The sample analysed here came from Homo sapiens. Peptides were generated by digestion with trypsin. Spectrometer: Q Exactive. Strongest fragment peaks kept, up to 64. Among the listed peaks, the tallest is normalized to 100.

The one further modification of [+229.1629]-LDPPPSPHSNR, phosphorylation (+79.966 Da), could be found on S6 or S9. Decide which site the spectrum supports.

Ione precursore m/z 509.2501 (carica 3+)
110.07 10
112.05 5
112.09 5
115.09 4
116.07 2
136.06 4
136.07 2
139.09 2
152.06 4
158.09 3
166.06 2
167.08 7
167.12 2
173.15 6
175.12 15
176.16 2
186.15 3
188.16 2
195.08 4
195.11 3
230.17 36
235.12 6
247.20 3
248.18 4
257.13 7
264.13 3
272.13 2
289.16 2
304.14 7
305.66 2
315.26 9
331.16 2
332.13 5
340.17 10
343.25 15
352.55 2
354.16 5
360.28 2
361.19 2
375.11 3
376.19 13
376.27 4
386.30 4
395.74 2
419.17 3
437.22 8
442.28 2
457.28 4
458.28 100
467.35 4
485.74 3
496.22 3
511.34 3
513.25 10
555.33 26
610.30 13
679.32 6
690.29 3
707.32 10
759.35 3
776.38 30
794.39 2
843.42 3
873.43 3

Take y3 at 376.19, y4 at 513.25 and y5 at 610.30: this evidence fits S6 and not S9. The position is S6, as in [+229.1629]-LDPPPS[+79.9663]PHSNR.

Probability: 99%
Fragment assignments: y1 at 175.12, y2 at 289.16, y3 at 376.19, y4 at 513.25, y4^2+ at 257.13, y5 at 610.30, y5^2+ at 305.66, b1 at 343.25, b2 at 458.28, b3 at 555.33, y1-NH3 at 158.09, y2-NH3 at 272.13, y4-NH3 at 496.22, y6-H3PO4 at 679.32, y6-H3PO4^2+ at 340.17, y7-H3PO4 at 776.38, y8-H3PO4 at 873.43, y8-H3PO4^2+ at 437.22, y9-H3PO4^2+ at 485.74, a1 at 315.26, PP-CO internal at 167.12, PP internal at 195.11, PH internal at 235.12, Imm-H at 110.07, Imm-R-NH3 at 112.09, intact tag at 230.17